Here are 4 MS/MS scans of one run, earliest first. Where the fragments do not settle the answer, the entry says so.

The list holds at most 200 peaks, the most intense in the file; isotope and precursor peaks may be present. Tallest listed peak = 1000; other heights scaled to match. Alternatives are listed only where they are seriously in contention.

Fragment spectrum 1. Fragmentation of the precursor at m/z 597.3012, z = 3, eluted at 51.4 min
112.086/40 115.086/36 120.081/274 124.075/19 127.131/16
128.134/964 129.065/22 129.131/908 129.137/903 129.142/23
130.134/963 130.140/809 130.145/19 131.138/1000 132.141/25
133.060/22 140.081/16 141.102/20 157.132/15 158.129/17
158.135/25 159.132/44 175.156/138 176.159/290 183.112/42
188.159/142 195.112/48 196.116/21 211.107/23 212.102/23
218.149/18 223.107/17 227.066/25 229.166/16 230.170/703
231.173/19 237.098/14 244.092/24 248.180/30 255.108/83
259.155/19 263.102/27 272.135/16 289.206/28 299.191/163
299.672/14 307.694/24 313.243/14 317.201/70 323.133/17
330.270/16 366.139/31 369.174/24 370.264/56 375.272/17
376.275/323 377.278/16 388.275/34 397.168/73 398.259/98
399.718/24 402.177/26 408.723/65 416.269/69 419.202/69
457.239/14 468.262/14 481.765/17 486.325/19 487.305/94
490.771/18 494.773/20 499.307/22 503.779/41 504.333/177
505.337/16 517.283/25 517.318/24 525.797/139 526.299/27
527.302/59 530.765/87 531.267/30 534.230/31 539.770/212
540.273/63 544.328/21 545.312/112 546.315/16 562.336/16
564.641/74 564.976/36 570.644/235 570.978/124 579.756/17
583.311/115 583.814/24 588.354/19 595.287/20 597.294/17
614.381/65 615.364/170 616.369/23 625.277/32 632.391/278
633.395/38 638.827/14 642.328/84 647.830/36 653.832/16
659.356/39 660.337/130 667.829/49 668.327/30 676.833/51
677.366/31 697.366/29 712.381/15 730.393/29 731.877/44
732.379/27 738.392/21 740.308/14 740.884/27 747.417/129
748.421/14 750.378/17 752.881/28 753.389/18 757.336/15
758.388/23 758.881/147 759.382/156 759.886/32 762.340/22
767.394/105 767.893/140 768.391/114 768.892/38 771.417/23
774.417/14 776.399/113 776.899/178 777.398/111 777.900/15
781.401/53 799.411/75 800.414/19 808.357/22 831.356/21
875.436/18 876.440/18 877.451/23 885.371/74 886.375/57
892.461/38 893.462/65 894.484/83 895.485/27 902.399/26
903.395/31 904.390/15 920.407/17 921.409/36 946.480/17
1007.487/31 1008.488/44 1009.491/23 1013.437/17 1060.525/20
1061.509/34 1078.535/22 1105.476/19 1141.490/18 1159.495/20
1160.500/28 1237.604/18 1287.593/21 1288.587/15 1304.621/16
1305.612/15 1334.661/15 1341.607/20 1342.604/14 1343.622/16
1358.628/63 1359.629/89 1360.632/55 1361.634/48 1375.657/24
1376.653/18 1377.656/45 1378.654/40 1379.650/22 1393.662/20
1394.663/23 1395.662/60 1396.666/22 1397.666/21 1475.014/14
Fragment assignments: 131.138 reporter; 128.134 reporter; 130.134 reporter; 129.131 reporter; 129.137 reporter; 130.140 reporter; 230.170 whole tag; 376.275 y1; 632.391 y3; 120.081 immonium F; 504.333 y2; 615.364 y3-NH3; 525.797 y6++; 747.417 y4; 583.311 y7++; 398.259 b2-H3PO4; 487.305 y2-NH3; 530.765 b7-H3PO4++; 642.328 b4-H3PO4; 894.484 y5; 564.641 parent-H3PO4+++; 397.168 b1; 419.202 internal DRF; 614.381 y3-H2O; 527.302 b3-H3PO4; 112.086 immonium R-NH3; 633.395 y3 isotope; 647.830 y8++; 564.976 parent-H3PO4+++ isotope; 625.277 b3; 534.230 internal DRFD; 531.267 b7-H3PO4++ isotope; 730.393 y4-NH3; 697.366 y9++; 526.299 y6++ isotope; 895.485 y5 isotope; 132.141 reporter isotope; 517.283 y6-NH3++; 583.814 y7++ isotope; 369.174 a1; 399.718 b5-H3PO4++; 129.142 reporter; 877.451 y5-NH3; 616.369 y3-NH3 isotope; 1060.525 b7-H3PO4; 231.173 whole tag isotope; 130.145 reporter; 486.325 y2-H2O; 579.756 b7++; 377.278 y1 isotope; 127.131 reporter; 505.337 y2 isotope; 748.421 y4 isotope; 638.827 y8-H2O++; 740.308 b4
Rank 1: [TMT6plex]-S[Phospho]VEDRFDQQK[TMT6plex], 99%
Matched intensity: 60%
Precursor neutral mass: 1788.882 Da

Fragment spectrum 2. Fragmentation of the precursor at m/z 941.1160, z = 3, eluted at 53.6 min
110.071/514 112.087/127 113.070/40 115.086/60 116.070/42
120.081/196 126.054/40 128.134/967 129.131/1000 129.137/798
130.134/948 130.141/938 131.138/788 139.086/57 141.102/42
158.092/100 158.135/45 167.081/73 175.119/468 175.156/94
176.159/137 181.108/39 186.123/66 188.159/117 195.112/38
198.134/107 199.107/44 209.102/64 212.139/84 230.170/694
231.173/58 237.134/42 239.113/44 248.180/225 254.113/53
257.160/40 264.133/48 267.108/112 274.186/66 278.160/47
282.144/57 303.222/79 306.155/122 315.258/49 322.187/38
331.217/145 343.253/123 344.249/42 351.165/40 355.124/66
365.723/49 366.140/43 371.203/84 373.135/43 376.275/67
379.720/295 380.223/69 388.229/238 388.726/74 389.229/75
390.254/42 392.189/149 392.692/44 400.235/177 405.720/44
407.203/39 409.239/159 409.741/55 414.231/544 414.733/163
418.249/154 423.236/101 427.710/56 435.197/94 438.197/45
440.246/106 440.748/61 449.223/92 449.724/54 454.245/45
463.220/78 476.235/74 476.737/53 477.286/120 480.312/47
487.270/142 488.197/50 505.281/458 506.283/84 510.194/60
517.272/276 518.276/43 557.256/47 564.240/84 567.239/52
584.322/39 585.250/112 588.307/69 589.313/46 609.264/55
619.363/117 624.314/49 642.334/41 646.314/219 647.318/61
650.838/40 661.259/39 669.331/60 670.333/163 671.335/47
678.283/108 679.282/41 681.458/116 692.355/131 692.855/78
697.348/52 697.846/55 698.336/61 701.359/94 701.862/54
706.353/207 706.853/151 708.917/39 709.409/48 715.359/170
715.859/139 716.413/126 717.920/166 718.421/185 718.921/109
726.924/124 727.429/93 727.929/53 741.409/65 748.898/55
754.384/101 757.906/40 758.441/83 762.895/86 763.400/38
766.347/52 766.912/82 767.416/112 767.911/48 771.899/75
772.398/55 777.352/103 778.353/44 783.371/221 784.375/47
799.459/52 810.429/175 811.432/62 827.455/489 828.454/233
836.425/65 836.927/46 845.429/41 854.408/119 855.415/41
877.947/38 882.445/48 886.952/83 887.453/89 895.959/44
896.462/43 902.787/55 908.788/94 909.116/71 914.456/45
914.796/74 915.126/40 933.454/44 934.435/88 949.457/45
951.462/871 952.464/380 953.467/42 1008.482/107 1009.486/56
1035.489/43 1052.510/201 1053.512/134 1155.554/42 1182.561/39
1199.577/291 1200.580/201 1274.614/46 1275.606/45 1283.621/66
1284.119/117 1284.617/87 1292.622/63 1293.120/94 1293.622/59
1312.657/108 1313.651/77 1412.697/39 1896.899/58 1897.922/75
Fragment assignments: 129.131 reporter; 128.134 reporter; 130.134 reporter; 130.141 reporter; 951.462 y8; 129.137 reporter; 131.138 reporter; 230.170 whole tag; 414.231 b6-H3PO4++; 110.071 immonium H; 827.455 b6-H3PO4; 175.119 y1; 505.281 b3; 952.464 y8 isotope; 379.720 b5++; 1199.577 y10; 517.272 y4; 388.229 y3; 828.454 b6-H3PO4 isotope; 783.371 y6; 646.314 y5; 706.353 b12-H3PO4++; 1052.510 y9; 1200.580 y10 isotope; 120.081 immonium F; 400.235 b2-H2O; 414.733 b6-H3PO4++ isotope; 418.249 b2; 706.853 b12-H3PO4++ isotope; 392.189 y6++; 331.217 b1; 487.270 b3-H2O; 1053.512 y9 isotope; 112.087 immonium R-NH3; 306.155 internal PAH; 477.286 a3; 854.408 y7; 585.250 internal PPSSSE; 267.108 internal HE; 1312.657 y11; 678.283 internal PAHEEN; 158.092 y1-NH3; 435.197 internal PAHE; 887.453 b15-H3PO4++ isotope; 934.435 y8-NH3; 762.895 b13-H3PO4++; 371.203 y3-NH3; 506.283 b3 isotope; 564.240 internal PAHEE; 758.441 b5; 886.952 b15-H3PO4++; 303.222 a1; 463.220 b6++; 1313.651 y11 isotope; 389.229 y3 isotope; 476.235 y8++; 380.223 b5++ isotope; 355.124 internal EEN-H2O; 274.186 y2; 741.409 b5-NH3; 836.425 b14-H3PO4++; 209.102 internal AH; 647.318 y5 isotope; 510.194 internal HEEN; 1896.899 y17; 231.173 whole tag isotope; 282.144 internal PPS; 427.710 y7++; 476.737 y8++ isotope; 766.347 y6-NH3; 488.197 internal PSSSE; 264.133 internal PPS-H2O; 784.375 y6 isotope; 836.927 b14-H3PO4++ isotope; 392.692 y6++ isotope; 933.454 y8-H2O; 199.107 internal TP; 239.113 internal HE-CO; 373.135 internal EEN; 518.276 y4 isotope; 1035.489 y9-NH3; 953.467 y8 2nd isotope; 390.254 a2; 855.415 y7 isotope; 679.282 internal PAHEEN isotope; 257.160 y2-NH3; 1182.561 y10-NH3; 181.108 internal AH-CO; 584.322 b4-H2O; 407.203 internal TPAH; 195.112 internal PP; 763.400 b13-H3PO4++ isotope
Rank 1: [TMT6plex]-TSSPRS[Phospho]PPSSSEIFTPAHEENVR, 99%
Matched intensity: 69%
Precursor neutral mass: 2820.326 Da

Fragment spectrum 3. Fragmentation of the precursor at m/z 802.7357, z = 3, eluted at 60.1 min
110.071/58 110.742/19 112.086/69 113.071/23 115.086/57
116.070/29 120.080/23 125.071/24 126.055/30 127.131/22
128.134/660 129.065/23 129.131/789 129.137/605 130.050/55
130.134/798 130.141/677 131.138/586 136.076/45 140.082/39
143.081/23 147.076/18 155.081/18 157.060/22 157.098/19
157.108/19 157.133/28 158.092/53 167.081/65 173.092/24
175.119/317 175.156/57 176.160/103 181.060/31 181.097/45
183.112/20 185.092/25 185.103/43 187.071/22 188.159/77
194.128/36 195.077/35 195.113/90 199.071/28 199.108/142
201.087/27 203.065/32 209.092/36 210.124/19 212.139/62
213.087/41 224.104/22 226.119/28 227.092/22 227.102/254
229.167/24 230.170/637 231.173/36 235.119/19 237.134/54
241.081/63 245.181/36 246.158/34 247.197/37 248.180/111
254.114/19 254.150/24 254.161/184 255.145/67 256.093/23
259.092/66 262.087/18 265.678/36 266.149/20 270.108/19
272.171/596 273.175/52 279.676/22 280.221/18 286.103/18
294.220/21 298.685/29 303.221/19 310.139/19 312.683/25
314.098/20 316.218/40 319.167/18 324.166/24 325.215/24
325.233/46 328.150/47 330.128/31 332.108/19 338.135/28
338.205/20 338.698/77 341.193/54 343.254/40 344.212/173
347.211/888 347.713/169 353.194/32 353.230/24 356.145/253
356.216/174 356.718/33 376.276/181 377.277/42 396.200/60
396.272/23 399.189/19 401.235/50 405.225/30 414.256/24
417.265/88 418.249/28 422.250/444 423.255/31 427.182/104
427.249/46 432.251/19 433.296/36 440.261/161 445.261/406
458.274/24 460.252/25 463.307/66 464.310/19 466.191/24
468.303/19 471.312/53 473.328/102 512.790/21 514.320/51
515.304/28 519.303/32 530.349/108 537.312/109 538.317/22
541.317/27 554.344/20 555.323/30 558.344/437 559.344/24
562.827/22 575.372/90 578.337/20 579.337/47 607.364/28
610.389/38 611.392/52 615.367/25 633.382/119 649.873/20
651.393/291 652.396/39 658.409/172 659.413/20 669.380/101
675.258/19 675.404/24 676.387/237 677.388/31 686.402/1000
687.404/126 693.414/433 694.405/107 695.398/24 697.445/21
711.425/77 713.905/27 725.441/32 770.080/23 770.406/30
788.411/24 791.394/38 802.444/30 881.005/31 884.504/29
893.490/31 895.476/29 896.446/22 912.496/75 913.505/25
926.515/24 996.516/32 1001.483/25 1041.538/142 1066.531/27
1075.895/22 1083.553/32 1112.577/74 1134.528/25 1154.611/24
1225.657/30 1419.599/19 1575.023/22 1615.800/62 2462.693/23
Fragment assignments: 686.402 b4; 347.211 y6-H3PO4++; 130.134 reporter; 129.131 reporter; 130.141 reporter; 128.134 reporter; 230.170 whole tag; 129.137 reporter; 272.171 y2; 131.138 reporter; 558.344 b3; 693.414 y6-H3PO4; 445.261 b2; 175.119 y1; 227.102 internal PE; 356.145 internal PEE; 254.161 y2-H2O; 344.212 b1; 658.409 a4; 347.713 y6-H3PO4++ isotope; 440.261 y4-H3PO4; 1041.538 b7; 199.108 internal PE-CO; 687.404 b4 isotope; 530.349 a3; 427.182 internal PEEA; 669.380 b4-NH3; 417.265 a2; 912.496 b6; 1112.577 b8; 112.086 immonium R-NH3; 255.145 y2-NH3; 259.092 internal EE; 241.081 internal EE-H2O; 1615.800 b13; 396.200 y6++; 341.193 y3-H3PO4; 158.092 y1-NH3; 273.175 y2 isotope; 427.249 b2-H2O; 213.087 internal DP; 316.218 a1; 791.394 y6; 231.173 whole tag isotope; 209.092 internal PE-H2O; 203.065 internal SD; 996.516 y9-H3PO4; 1083.553 y10-H3PO4; 330.128 internal EEA; 1225.657 b9; 298.685 y5-H3PO4++; 895.476 b6-NH3; 884.504 a6; 226.119 internal QP; 338.135 internal PEE-H2O; 541.317 b3-NH3; 201.087 internal EA; 185.092 internal DP-CO; 913.505 b6 isotope; 559.344 b3 isotope; 353.230 internal PRV; 173.092 internal EA-CO; 770.080 parent-H3PO4+++; 127.131 reporter; 659.413 a4 isotope; 157.108 y1-H2O
Rank 1: [TMT6plex]-NTLQPEEALSTSDPRVS[Phospho]PR, 99%
Matched intensity: 68%
Precursor neutral mass: 2405.185 Da

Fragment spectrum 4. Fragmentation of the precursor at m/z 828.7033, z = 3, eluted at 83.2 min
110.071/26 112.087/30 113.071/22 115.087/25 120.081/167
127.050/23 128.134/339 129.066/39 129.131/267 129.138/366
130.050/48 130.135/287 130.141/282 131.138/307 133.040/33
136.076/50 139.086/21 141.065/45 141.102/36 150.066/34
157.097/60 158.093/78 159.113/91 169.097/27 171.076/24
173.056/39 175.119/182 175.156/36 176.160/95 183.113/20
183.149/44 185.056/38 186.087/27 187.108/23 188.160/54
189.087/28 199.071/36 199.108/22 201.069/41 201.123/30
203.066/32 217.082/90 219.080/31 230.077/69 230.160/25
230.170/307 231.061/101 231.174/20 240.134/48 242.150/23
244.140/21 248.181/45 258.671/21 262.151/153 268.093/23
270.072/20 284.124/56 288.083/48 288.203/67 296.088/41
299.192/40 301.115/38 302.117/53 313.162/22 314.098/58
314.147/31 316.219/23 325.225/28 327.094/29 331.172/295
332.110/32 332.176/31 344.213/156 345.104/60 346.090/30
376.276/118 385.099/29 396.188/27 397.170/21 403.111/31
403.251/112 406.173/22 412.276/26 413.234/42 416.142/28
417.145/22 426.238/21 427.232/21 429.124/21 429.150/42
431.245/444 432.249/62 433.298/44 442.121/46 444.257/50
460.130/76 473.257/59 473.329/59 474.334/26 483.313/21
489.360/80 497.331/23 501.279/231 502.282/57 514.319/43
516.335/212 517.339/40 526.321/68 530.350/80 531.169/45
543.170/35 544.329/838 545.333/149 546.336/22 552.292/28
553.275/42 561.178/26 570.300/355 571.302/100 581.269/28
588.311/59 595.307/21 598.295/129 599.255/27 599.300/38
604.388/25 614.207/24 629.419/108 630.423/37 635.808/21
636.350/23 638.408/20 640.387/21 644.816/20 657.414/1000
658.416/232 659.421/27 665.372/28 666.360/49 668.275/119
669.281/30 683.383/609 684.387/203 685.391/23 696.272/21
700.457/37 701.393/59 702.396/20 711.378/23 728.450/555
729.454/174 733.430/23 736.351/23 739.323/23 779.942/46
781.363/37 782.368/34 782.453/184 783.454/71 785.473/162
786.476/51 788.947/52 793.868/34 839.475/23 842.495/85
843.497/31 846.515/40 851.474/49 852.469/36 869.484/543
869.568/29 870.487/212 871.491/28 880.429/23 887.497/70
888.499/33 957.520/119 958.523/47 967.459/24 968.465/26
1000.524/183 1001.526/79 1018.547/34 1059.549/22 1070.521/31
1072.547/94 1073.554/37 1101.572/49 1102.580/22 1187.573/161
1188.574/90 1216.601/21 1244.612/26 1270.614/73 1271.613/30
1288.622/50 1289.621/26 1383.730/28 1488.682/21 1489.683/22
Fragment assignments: 657.414 b4; 544.329 b3; 728.450 b5; 431.245 b2; 129.138 reporter; 128.134 reporter; 131.138 reporter; 230.170 whole tag; 331.172 y3-H3PO4; 130.135 reporter; 130.141 reporter; 129.131 reporter; 658.416 b4 isotope; 501.279 y5-H3PO4; 516.335 a3; 175.119 y1; 729.454 b5 isotope; 785.473 b6; 1187.573 b10; 344.213 b1; 262.151 y2; 545.333 b3 isotope; 957.520 b8; 668.275 y6-H2O; 403.251 a2; 629.419 a4; 231.061 internal DD; 1072.547 b9; 159.113 internal SV-CO; 1188.574 b10 isotope; 842.495 b7; 158.093 y1-NH3; 1270.614 b11-H3PO4; 887.497 y9-H3PO4; 230.077 internal GGD; 526.321 b3-H2O; 432.249 b2 isotope; 345.104 internal GGDD; 701.393 y7-H3PO4; 588.311 y6-H3PO4; 502.282 y5-H3PO4 isotope; 786.476 b6 isotope; 444.257 y4-H3PO4; 288.083 internal GDD; 958.523 b8 isotope; 429.150 y3; 413.234 b2-H2O; 201.069 internal MS-H2O; 517.339 a3 isotope; 129.066 internal AG; 173.056 internal GD; 301.115 internal AGGD; 781.363 y7-H2O; 700.457 a5; 630.423 a4 isotope; 1073.554 b9 isotope; 782.368 y7-H2O isotope; 888.499 y9-H3PO4 isotope; 203.066 internal DD-CO; 219.080 internal MS; 332.176 y3-H3PO4 isotope; 843.497 b7 isotope; 403.111 internal GDDD; 669.281 y6-H2O isotope; 346.090 internal DDD; 201.123 internal SL; 112.087 immonium R-NH3; 1271.613 b11-H3PO4 isotope; 169.097 internal SV-H2O; 186.087 internal AGG; 599.255 y5; 659.421 b4 2nd isotope; 968.465 y9-H2O isotope; 967.459 y9-H2O; 242.150 internal LAG; 316.219 a1; 187.108 internal SV; 880.429 y8-H2O; 546.336 b3 2nd isotope; 1489.683 b13-H3PO4 isotope; 640.387 b4-NH3; 1488.682 b13-H3PO4; 244.140 y2-H2O; 702.396 y7-H3PO4 isotope; 231.174 whole tag isotope; 183.113 internal SL-H2O
Rank 1: [TMT6plex]-NSLLAGGDDDT[Phospho]MSVISGIS[Phospho]SR, 65%; [TMT6plex]-NSLLAGGDDDTMS[Phospho]VISGIS[Phospho]SR, 30%
Too few site-determining ions to place the modification firmly.
Precursor neutral mass: 2483.088 Da

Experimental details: Sample origin: Homo sapiens. Recorded for this sample: strain: KKU-213; material: biliary tract cancer cells; extract: IMAC phosphopeptide enrichment. enzyme=trypsin. Acquired on Q Exactive.